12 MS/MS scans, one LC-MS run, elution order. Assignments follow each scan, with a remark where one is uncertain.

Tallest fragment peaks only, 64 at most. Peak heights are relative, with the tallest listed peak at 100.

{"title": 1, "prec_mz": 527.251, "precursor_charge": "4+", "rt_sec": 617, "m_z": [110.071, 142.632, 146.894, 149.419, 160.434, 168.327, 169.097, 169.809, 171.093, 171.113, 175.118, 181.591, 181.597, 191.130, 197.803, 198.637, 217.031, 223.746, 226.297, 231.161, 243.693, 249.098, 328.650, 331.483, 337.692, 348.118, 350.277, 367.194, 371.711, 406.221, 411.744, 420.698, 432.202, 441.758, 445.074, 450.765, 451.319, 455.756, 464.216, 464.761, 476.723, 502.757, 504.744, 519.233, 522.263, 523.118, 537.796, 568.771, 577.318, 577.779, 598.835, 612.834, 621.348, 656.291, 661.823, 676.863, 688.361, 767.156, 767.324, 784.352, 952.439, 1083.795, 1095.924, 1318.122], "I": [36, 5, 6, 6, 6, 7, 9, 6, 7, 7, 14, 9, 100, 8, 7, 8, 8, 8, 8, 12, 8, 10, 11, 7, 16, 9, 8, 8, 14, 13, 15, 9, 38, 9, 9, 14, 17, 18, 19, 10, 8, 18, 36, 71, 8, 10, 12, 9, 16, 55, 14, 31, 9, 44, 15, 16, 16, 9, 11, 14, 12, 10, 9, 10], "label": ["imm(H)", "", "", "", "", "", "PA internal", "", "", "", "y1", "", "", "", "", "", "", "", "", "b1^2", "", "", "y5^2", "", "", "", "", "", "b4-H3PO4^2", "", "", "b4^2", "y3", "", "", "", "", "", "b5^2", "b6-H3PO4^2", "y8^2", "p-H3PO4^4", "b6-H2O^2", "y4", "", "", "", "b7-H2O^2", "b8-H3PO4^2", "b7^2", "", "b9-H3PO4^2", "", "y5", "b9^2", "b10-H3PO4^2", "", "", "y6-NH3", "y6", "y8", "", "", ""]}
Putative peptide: (tmtpro)-RPS(ph)DSVQPAQHSPC(cam)R, 98%
Monoisotopic mass: 2104.9798 Da

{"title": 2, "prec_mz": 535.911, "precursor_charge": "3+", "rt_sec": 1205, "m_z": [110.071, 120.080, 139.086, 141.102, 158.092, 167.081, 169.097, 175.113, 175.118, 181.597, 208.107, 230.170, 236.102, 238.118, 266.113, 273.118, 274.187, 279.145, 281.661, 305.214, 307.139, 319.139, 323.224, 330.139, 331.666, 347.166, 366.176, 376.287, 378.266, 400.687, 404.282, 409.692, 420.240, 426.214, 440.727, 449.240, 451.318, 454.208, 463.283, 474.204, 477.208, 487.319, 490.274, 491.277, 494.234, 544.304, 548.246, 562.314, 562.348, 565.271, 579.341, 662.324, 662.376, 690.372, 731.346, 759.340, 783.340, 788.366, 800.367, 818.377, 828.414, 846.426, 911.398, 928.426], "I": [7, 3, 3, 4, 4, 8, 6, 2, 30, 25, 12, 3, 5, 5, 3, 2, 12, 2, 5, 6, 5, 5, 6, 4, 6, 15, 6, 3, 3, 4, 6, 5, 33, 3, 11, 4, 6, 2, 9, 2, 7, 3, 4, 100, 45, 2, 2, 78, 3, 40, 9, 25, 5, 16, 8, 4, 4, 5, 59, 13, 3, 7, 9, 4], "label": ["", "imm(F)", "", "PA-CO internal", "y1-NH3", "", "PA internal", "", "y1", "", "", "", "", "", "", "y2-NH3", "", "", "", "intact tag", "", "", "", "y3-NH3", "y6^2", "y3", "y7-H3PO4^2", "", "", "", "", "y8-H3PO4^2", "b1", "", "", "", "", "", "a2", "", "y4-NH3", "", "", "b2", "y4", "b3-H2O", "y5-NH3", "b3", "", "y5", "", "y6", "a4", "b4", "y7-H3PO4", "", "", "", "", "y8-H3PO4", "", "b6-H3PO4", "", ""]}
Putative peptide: (tmtpro)-DAAQSS(ph)PAFGDR, 95%
Monoisotopic mass: 1604.7157 Da

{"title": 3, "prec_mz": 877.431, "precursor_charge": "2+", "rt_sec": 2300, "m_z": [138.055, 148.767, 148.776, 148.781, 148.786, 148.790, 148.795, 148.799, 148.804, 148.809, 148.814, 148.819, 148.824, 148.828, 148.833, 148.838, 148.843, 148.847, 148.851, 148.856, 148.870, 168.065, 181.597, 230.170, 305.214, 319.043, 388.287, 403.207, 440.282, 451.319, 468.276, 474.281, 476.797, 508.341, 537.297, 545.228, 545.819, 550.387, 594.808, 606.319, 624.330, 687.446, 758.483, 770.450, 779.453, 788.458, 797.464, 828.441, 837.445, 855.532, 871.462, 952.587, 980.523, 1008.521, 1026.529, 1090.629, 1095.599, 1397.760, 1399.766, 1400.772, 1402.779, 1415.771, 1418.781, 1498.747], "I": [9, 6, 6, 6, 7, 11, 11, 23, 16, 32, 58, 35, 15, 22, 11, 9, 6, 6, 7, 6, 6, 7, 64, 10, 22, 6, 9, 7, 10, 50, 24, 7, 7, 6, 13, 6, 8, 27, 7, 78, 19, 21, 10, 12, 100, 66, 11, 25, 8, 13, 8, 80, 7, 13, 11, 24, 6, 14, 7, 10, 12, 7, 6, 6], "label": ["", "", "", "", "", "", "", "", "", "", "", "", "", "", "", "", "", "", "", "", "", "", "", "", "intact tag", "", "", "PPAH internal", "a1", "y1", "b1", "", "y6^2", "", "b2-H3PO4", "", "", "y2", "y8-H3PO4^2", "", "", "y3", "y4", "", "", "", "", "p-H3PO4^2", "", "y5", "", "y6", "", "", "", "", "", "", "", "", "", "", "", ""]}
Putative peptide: (tmtpro)-YS(ph)S(ph)PPAHVK(tmtpro), 99%
Monoisotopic mass: 1752.8498 Da

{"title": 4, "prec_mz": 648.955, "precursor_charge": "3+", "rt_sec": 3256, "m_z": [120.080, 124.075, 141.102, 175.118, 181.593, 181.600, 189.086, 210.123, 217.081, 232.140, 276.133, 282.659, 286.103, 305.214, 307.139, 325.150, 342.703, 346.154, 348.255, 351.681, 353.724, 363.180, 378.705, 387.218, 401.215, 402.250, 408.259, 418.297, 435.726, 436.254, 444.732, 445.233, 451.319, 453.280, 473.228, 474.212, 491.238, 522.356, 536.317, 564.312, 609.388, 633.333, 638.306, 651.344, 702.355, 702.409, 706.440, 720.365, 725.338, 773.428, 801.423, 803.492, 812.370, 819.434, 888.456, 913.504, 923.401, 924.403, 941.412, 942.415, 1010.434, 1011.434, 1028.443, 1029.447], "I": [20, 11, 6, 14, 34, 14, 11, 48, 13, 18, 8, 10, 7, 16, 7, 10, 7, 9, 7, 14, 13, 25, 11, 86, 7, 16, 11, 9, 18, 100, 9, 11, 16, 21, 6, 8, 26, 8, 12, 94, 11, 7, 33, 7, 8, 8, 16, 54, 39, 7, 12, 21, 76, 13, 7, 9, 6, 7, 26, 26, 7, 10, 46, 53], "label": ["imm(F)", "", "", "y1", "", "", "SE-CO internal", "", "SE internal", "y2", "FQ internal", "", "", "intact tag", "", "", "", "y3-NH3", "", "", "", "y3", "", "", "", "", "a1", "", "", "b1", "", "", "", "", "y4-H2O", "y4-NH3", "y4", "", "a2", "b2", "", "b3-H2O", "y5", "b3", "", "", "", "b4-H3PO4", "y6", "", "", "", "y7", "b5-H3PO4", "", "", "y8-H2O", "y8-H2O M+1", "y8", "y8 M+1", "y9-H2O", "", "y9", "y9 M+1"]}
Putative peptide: (tmtpro)-MQSS(ph)VSESSFQMGR, 90% / (tmtpro)-MQS(ph)SVSESSFQMGR, 10%
Monoisotopic mass: 1943.8443 Da

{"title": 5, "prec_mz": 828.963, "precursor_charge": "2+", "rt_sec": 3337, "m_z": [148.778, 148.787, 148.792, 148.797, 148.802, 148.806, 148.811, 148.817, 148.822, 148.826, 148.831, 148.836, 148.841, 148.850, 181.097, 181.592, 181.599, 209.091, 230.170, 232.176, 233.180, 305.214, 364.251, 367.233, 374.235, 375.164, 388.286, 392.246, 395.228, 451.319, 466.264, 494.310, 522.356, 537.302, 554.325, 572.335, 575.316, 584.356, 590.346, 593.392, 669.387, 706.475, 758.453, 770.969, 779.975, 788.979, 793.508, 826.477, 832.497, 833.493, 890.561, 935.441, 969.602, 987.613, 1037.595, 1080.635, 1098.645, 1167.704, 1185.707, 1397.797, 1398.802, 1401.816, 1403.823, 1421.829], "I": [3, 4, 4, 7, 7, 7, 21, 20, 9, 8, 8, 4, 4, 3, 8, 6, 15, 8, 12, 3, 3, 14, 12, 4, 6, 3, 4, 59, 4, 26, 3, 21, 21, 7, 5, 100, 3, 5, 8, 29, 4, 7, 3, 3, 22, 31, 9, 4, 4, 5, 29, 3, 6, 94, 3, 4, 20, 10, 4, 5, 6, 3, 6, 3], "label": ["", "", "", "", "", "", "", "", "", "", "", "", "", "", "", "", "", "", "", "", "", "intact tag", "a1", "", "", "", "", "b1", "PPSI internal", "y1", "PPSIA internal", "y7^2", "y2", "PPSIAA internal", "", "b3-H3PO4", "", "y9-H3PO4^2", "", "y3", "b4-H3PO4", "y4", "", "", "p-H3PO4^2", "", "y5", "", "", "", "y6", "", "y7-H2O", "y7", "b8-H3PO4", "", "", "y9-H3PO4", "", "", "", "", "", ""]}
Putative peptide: (tmtpro)-SPT(ph)PPSIAAK(tmtpro), 99%
Monoisotopic mass: 1655.9145 Da

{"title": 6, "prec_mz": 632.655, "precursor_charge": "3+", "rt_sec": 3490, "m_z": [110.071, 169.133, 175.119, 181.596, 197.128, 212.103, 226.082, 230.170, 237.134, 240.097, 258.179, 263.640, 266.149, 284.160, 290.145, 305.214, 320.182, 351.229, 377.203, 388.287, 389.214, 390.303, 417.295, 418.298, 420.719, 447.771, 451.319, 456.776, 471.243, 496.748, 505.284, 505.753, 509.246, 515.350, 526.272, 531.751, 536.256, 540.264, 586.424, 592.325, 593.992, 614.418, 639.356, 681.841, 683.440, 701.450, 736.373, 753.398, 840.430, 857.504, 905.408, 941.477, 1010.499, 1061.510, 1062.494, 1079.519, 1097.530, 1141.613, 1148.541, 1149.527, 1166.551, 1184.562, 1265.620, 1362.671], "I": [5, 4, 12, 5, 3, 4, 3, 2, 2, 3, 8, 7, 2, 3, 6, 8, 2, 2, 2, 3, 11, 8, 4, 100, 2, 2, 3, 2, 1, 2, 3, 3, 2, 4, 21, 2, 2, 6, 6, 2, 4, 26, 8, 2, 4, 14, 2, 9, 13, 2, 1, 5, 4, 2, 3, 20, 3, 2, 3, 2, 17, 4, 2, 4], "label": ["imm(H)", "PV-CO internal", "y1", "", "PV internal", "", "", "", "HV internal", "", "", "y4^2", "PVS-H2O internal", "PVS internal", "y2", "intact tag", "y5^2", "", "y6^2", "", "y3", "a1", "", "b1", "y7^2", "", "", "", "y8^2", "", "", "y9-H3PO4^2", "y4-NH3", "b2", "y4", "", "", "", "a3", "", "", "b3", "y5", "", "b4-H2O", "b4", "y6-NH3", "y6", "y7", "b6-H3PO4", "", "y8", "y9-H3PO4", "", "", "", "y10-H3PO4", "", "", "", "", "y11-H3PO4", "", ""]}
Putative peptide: (tmtpro)-LPVSSS(ph)TSNLHVDR, 98%
Monoisotopic mass: 1894.9474 Da

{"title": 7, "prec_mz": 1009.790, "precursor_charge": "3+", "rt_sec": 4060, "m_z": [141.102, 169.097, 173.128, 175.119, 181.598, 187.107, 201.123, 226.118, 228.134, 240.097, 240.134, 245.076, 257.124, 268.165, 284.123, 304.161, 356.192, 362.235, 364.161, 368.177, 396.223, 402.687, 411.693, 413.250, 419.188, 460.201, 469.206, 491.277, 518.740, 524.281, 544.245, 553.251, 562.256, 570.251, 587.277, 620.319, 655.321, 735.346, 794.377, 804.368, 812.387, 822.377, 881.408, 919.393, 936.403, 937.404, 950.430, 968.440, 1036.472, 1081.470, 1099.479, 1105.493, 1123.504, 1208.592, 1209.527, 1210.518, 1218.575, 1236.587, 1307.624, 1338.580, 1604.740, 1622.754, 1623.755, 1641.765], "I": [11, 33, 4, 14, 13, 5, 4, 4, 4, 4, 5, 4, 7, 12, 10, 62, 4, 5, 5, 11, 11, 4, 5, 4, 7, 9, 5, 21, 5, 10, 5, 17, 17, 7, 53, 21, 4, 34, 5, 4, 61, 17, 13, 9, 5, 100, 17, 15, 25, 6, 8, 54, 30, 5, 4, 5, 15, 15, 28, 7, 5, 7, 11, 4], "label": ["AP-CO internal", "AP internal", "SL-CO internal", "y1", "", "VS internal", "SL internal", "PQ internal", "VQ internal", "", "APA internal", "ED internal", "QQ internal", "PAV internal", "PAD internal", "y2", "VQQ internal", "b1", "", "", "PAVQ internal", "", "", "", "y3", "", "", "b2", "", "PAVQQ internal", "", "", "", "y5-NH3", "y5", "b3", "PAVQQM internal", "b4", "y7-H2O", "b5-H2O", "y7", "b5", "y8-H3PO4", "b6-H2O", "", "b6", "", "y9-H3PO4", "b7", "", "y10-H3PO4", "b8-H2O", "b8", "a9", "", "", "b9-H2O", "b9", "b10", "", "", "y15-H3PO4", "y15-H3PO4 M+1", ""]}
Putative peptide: (tmtpro)-GEEDSDVSLAPAVQQMSS(ph)PQPADER, 98%
Monoisotopic mass: 3026.3501 Da

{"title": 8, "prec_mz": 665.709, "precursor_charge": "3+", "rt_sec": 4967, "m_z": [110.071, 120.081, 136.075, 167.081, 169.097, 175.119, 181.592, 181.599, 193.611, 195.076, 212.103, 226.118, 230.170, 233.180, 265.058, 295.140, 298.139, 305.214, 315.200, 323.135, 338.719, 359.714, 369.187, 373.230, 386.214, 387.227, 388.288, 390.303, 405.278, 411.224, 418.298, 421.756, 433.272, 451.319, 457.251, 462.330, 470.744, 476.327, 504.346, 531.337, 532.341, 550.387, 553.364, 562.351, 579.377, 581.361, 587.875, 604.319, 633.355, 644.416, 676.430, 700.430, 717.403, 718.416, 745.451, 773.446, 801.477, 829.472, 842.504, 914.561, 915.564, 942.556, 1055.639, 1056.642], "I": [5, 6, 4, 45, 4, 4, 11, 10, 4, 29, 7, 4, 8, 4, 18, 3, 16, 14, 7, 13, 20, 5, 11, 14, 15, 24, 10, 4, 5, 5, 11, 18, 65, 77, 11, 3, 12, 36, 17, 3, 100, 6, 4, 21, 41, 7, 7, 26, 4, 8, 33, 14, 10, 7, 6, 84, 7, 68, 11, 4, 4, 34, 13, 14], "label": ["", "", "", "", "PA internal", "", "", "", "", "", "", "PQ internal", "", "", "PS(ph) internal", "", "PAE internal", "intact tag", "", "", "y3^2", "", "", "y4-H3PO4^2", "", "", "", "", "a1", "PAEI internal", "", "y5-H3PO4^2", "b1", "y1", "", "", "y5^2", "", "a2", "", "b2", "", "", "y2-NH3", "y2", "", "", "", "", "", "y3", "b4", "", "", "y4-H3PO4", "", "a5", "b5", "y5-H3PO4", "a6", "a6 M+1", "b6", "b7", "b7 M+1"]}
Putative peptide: (tmtpro)-QVPAEILPS(ph)PQK(tmtpro), 99%
Monoisotopic mass: 1994.1099 Da

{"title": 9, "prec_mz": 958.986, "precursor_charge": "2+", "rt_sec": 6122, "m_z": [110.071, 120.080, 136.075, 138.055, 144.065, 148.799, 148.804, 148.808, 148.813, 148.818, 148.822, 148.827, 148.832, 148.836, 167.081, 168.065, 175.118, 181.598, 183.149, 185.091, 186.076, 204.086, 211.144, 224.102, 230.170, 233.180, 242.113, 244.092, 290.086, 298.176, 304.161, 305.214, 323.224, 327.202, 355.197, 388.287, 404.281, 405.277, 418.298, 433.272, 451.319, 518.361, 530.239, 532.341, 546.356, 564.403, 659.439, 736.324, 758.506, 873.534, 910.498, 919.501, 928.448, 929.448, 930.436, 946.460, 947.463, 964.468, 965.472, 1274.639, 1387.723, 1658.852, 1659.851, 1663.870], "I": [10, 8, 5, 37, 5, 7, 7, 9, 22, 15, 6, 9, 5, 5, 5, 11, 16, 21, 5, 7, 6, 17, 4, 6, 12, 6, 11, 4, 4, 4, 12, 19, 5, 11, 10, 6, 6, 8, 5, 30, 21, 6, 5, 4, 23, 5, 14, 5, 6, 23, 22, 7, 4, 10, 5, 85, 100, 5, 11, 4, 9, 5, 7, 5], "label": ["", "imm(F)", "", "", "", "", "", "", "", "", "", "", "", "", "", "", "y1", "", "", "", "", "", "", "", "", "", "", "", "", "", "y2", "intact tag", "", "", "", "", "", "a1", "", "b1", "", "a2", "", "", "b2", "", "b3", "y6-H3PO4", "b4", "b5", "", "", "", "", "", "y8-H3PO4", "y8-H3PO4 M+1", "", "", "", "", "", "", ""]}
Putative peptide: (tmtpro)-QIIVDPLS(ph)FSEER, 55% / (tmtpro)-QIIVDPLSFS(ph)EER, 45%

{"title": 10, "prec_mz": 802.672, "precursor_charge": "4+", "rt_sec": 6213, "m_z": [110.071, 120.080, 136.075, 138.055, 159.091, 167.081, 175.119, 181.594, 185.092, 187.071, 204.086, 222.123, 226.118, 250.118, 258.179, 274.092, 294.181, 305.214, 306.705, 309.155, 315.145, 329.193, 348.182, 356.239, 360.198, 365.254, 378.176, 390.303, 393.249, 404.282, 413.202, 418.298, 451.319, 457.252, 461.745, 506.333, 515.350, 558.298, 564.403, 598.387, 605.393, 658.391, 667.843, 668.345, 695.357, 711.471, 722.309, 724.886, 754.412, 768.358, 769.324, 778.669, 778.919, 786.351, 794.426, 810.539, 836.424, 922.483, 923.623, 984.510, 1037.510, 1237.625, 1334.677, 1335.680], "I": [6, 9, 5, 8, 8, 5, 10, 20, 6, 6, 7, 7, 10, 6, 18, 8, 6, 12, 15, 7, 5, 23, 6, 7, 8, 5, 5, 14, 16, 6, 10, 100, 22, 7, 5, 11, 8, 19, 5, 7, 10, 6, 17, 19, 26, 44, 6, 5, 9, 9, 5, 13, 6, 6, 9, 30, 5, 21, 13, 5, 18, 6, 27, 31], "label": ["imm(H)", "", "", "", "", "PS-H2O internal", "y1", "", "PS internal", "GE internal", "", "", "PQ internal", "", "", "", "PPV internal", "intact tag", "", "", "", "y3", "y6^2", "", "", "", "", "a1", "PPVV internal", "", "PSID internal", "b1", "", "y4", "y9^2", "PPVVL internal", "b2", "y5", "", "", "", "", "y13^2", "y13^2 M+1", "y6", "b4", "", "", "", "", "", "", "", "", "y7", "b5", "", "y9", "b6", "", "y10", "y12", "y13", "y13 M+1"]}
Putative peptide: (tmtpro)-LPPVVLST(ph)PQGTGELPSIDGAVHTQPGR, 65% / (tmtpro)-LPPVVLS(ph)TPQGTGELPSIDGAVHTQPGR, 20% / (tmtpro)-LPPVVLSTPQGT(ph)GELPSIDGAVHTQPGR, 10%

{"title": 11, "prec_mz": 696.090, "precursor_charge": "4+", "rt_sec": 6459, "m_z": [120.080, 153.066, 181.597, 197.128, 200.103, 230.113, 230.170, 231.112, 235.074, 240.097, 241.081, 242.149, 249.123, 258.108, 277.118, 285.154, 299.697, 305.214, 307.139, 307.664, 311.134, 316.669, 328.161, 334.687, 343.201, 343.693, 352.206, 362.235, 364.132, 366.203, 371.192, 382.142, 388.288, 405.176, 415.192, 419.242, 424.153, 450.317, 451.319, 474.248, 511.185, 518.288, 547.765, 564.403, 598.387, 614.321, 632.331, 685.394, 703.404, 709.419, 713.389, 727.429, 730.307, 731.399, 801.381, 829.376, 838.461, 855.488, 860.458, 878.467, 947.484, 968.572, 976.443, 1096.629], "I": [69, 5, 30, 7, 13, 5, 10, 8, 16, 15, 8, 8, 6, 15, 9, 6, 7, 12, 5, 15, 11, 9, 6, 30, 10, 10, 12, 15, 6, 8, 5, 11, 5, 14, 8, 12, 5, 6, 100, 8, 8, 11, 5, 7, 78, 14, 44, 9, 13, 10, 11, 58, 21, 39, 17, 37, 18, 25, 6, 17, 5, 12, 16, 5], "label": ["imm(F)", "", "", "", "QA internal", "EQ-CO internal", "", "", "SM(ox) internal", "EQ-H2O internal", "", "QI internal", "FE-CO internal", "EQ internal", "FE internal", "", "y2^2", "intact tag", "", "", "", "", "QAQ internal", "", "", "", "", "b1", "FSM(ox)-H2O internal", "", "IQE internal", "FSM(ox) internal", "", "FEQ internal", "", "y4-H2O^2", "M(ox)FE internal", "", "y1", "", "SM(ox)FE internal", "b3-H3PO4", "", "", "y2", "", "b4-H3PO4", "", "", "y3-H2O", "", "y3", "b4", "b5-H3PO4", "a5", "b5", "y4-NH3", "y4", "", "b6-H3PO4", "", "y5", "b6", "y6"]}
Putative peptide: (tmtpro)-GS(ph)SNVFSM(ox)FEQAQIQEFK(tmtpro), 50% / (tmtpro)-GSS(ph)NVFSM(ox)FEQAQIQEFK(tmtpro), 45%

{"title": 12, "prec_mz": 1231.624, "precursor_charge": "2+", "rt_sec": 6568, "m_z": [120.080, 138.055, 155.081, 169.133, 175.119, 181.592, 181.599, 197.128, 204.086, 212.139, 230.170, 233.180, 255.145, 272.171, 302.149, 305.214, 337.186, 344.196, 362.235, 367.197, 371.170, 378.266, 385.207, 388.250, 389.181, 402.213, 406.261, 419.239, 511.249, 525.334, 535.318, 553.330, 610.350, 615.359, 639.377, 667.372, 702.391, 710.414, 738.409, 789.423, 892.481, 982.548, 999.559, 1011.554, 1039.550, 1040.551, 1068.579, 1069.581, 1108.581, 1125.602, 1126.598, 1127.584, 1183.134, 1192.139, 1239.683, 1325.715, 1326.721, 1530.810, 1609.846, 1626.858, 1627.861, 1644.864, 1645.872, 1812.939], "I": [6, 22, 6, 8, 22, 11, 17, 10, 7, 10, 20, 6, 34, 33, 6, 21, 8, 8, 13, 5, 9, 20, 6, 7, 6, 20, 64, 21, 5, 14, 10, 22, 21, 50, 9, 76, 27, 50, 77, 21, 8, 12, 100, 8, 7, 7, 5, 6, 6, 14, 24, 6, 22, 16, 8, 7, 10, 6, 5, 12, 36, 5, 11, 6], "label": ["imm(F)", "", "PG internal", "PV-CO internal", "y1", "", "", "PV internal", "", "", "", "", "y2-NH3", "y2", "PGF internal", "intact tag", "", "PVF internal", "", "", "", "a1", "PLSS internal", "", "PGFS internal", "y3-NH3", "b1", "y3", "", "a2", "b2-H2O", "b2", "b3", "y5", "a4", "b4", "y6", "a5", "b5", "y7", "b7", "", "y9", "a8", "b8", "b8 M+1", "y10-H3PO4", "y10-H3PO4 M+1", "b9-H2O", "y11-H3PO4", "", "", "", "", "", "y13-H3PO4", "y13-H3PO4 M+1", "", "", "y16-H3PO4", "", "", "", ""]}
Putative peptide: (tmtpro)-TFGGAPGFSLGS(ph)PLSSPVFPR, 99%
Monoisotopic mass: 2461.2368 Da

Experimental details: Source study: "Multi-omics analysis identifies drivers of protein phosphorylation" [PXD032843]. Organism of origin: Mus musculus. Experimental condition: strain: Collaborative Cross strains (mixed in multiplex); material: heart; treatment: fasted 6 hours; extract: Fe-NTA phosphopeptide enrichment; multiplexed samples: male and female mice of 58 Collaborative Cross strains plus pooled reference. Digest: trypsin. Fragmentation mode: HCD.